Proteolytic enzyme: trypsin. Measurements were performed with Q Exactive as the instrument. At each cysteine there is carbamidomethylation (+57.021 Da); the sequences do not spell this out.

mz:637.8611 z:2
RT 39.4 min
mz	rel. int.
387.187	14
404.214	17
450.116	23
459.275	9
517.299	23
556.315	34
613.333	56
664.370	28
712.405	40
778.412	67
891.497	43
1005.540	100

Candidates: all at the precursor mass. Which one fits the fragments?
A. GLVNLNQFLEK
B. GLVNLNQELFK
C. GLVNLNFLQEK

Option C. Per candidate, the matched b and y ions number 4 for A, 4 for B and 6 for C.

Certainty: 99%
Ions assigned: 1005.540 -> y8; 778.412 -> y6; 891.497 -> y7; 664.370 -> y5; 517.299 -> y4; 404.214 -> y3; 387.187 -> y3-17